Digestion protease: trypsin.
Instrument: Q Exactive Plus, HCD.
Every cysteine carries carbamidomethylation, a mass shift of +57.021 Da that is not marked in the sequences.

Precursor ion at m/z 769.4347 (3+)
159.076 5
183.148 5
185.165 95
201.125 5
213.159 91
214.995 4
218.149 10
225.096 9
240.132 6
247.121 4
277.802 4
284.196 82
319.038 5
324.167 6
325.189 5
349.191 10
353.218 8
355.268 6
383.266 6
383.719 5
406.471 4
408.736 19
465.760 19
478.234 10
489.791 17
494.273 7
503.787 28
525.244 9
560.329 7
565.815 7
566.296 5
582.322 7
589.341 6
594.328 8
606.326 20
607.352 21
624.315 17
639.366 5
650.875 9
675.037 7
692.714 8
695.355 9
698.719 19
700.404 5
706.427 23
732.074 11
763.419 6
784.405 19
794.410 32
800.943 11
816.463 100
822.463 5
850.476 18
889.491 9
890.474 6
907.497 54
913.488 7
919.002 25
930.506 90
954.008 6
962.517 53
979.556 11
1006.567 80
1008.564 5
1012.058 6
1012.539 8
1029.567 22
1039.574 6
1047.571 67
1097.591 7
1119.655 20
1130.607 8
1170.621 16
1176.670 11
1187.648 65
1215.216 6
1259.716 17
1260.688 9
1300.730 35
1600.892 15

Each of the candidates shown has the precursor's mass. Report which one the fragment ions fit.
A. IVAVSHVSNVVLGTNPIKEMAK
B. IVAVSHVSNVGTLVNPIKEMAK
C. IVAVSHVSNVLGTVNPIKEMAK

IVAVSHVSNVLGTVNPIKEMAK (C). Matched b and y ions per candidate: 27 for A, 29 for B and 36 for C.

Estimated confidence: very high
Fragment matches: 159.076: internal GT | 185.165: a2 | 201.125: y2-NH3 | 213.159: b2 | 218.149: y2 | 225.096: internal SH | 284.196: b3 | 324.167: internal VSH | 325.189: internal NPI | 349.191: y3 | 355.268: a4 | 383.266: b4 | 408.736: y7++ | 465.760: y8++ | 478.234: y4 | 503.787: b10++ | 560.329: b11++ | 565.815: y10++ | 589.341: b6-H2O | 594.328: y11++ | 606.326: y5 | 607.352: b6 | 639.366: b13++ | 650.875: y12++ | 675.037: y19+++ | 698.719: y20+++ | 700.404: y13++ | 706.427: b7 | 763.419: prec-H2O+++ | 800.943: y15++ | 816.463: y7 | 850.476: y16++ | 889.491: b9-H2O | 890.474: b9-NH3 | 907.497: b9 | 913.488: y8-NH3 | 919.002: y17++ | 930.506: y8 | 954.008: y18-NH3++ | 962.517: y18++ | 979.556: b19++ | 1006.567: b10 | 1012.058: y19++ | 1012.539: y9-NH3 | 1029.567: y9 | 1047.571: y20++ | 1119.655: b11 | 1130.607: y10 | 1170.621: y11-NH3 | 1176.670: b12 | 1187.648: y11 | 1259.716: b13-H2O | 1260.688: b13-NH3 | 1300.730: y12 | 1600.892: y15